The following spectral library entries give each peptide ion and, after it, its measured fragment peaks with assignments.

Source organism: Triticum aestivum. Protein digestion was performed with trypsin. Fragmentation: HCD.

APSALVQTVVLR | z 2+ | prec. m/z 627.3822
m/z: 110.072; Int: 294
m/z: 115.087; Int: 37
m/z: 120.081; Int: 527
m/z: 129.066; Int: 39
m/z: 129.103; Int: 433
m/z: 129.115; Int: 36 (R immonium)
m/z: 130.066; Int: 77
m/z: 130.087; Int: 89
m/z: 136.076; Int: 314
m/z: 141.103; Int: 488 (a(2))
m/z: 143.118; Int: 67
m/z: 144.082; Int: 55
m/z: 147.113; Int: 117
m/z: 155.082; Int: 48
m/z: 157.097; Int: 85 (internal-PS-CO)
m/z: 157.134; Int: 65 (internal-AL-CO)
m/z: 158.094; Int: 51 (y(1)-NH3)
m/z: 159.077; Int: 63 (internal-SA)
m/z: 159.093; Int: 79
m/z: 167.082; Int: 80 (internal-PS-H2O)
m/z: 169.098; Int: 363 (b(2))
m/z: 171.114; Int: 46
m/z: 173.130; Int: 47 (internal-TV-CO)
m/z: 175.089; Int: 38
m/z: 175.119; Int: 450 (y(1))
m/z: 183.150; Int: 92
m/z: 185.092; Int: 193 (internal-PS)
m/z: 185.129; Int: 58 (internal-AL)
m/z: 185.166; Int: 68 (internal-LV-CO)
m/z: 187.072; Int: 43
m/z: 191.119; Int: 52
m/z: 197.129; Int: 39
m/z: 200.140; Int: 34
m/z: 201.125; Int: 60 (internal-TV)
m/z: 211.145; Int: 67
m/z: 213.088; Int: 57
m/z: 213.161; Int: 52 (internal-LV)
m/z: 215.140; Int: 37
m/z: 221.129; Int: 103
m/z: 225.772; Int: 45
m/z: 226.120; Int: 61
m/z: 228.136; Int: 76 (a(3))
m/z: 231.115; Int: 41
m/z: 234.124; Int: 109
m/z: 235.108; Int: 37
m/z: 238.120; Int: 285 (b(3)-H2O)
m/z: 244.166; Int: 52
m/z: 245.094; Int: 58
m/z: 249.125; Int: 42
m/z: 254.150; Int: 42
m/z: 256.130; Int: 434 (b(3))
m/z: 261.106; Int: 140
m/z: 262.118; Int: 41
m/z: 272.165; Int: 60
m/z: 274.120; Int: 36
m/z: 281.162; Int: 57
m/z: 288.205; Int: 68 (y(2))
m/z: 299.172; Int: 79 (a(4))
m/z: 309.156; Int: 162 (b(4)-H2O)
m/z: 311.173; Int: 36
m/z: 327.167; Int: 244 (b(4))
m/z: 341.220; Int: 148 (internal-LVQ)
m/z: 369.215; Int: 207 (internal-PSAL)
m/z: 387.274; Int: 73 (y(3))
m/z: 412.257; Int: 175 (internal-ALVQ)
m/z: 422.243; Int: 53 (b(5)-H2O)
m/z: 428.253; Int: 43 (internal-VQTV)
m/z: 440.245; Int: 117
m/z: 468.287; Int: 85 (internal-PSALV)
m/z: 486.341; Int: 74 (y(4))
m/z: 503.293; Int: 47
m/z: 587.285; Int: 35
m/z: 587.392; Int: 257 (y(5))
m/z: 591.865; Int: 82 (y(11)++)
m/z: 616.381; Int: 53
m/z: 625.330; Int: 49
m/z: 697.430; Int: 55
m/z: 698.430; Int: 100
m/z: 715.449; Int: 806 (y(6))
m/z: 740.348; Int: 36
m/z: 742.410; Int: 65
m/z: 806.416; Int: 68
m/z: 811.410; Int: 70
m/z: 813.438; Int: 46
m/z: 814.517; Int: 999 (y(7))
m/z: 819.413; Int: 49
m/z: 854.436; Int: 43
m/z: 861.459; Int: 36
m/z: 873.442; Int: 56
m/z: 886.432; Int: 49
m/z: 902.449; Int: 69
m/z: 927.602; Int: 535 (y(8))
m/z: 966.378; Int: 69
m/z: 990.491; Int: 44
m/z: 998.640; Int: 327 (y(9))
m/z: 1006.498; Int: 95
m/z: 1067.657; Int: 37 (y(10)-H2O)
m/z: 1075.554; Int: 35
m/z: 1085.672; Int: 757 (y(10))
m/z: 1182.719; Int: 50 (y(11))
Confidence: near certain

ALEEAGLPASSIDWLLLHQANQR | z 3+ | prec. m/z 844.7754
m/z: 110.071; Int: 185 (H immonium)
m/z: 120.081; Int: 497
m/z: 129.103; Int: 561
m/z: 130.087; Int: 178
m/z: 136.076; Int: 317
m/z: 141.103; Int: 619
m/z: 147.113; Int: 278
m/z: 153.102; Int: 133
m/z: 157.134; Int: 759 (a(2))
m/z: 159.092; Int: 93 (W immonium)
m/z: 169.097; Int: 717
m/z: 175.119; Int: 228 (y(1))
m/z: 183.149; Int: 84
m/z: 185.129; Int: 601 (b(2))
m/z: 201.107; Int: 214
m/z: 212.104; Int: 119
m/z: 213.087; Int: 218
m/z: 217.137; Int: 135
m/z: 229.100; Int: 355
m/z: 233.130; Int: 135
m/z: 241.082; Int: 92 (internal-EE-H2O)
m/z: 242.150; Int: 85 (internal-AGL)
m/z: 243.135; Int: 122 (internal-LE)
m/z: 245.131; Int: 95
m/z: 256.131; Int: 155 (internal-PAS)
m/z: 258.109; Int: 90 (internal-EAG)
m/z: 259.092; Int: 193 (internal-EE)
m/z: 260.199; Int: 82
m/z: 261.125; Int: 137
m/z: 276.170; Int: 91
m/z: 282.127; Int: 175
m/z: 300.137; Int: 328
m/z: 312.119; Int: 156 (internal-EEA-H2O)
m/z: 314.172; Int: 139 (b(3))
m/z: 325.148; Int: 156
m/z: 330.130; Int: 159 (internal-EEA)
m/z: 342.184; Int: 155
m/z: 343.163; Int: 82 (internal-PASS)
m/z: 347.229; Int: 200
m/z: 360.154; Int: 119
m/z: 369.139; Int: 131
m/z: 371.188; Int: 78
m/z: 372.180; Int: 91 (internal-LEE)
m/z: 385.230; Int: 183
m/z: 413.223; Int: 225
m/z: 417.220; Int: 125 (y(3))
m/z: 424.222; Int: 92
m/z: 438.236; Int: 80
m/z: 442.233; Int: 87
m/z: 443.215; Int: 123 (b(4))
m/z: 462.258; Int: 141
m/z: 488.257; Int: 281 (y(4))
m/z: 553.267; Int: 178 (b(6)-H2O)
m/z: 571.274; Int: 518 (b(6))
m/z: 598.302; Int: 105
m/z: 603.273; Int: 87
m/z: 609.325; Int: 220
m/z: 616.318; Int: 376 (y(5))
m/z: 639.857; Int: 82 (y(10)++)
m/z: 680.363; Int: 267
m/z: 684.353; Int: 107 (b(7))
m/z: 718.304; Int: 238
m/z: 739.338; Int: 99
m/z: 753.377; Int: 907 (y(6))
m/z: 757.355; Int: 103
m/z: 788.378; Int: 96
m/z: 815.438; Int: 89
m/z: 840.949; Int: 98 (y(14)++)
m/z: 846.429; Int: 80
m/z: 866.462; Int: 647 (y(7))
m/z: 870.430; Int: 157
m/z: 876.469; Int: 78 (y(15)++)
m/z: 903.385; Int: 91
m/z: 915.974; Int: 95
m/z: 916.479; Int: 158 (y(16)-NH3++)
m/z: 924.992; Int: 999 (y(16)++)
m/z: 956.512; Int: 228
m/z: 958.463; Int: 95
m/z: 967.468; Int: 163
m/z: 967.968; Int: 226
m/z: 979.547; Int: 569 (y(8))
m/z: 983.532; Int: 112
m/z: 1010.048; Int: 137 (y(18)++)
m/z: 1016.477; Int: 94
m/z: 1024.492; Int: 87
m/z: 1060.524; Int: 87
m/z: 1091.519; Int: 126
m/z: 1092.637; Int: 357 (y(9))
m/z: 1119.576; Int: 119
m/z: 1216.630; Int: 487
m/z: 1278.705; Int: 356 (y(10))
m/z: 1315.607; Int: 81
m/z: 1331.659; Int: 114
m/z: 1393.735; Int: 336 (y(11))
m/z: 1446.676; Int: 188
m/z: 1506.810; Int: 95 (y(12))
m/z: 1574.788; Int: 83
m/z: 1593.851; Int: 83 (y(13))
m/z: 1680.892; Int: 78 (y(14))
m/z: 1848.981; Int: 104 (y(16))
Confidence: near certain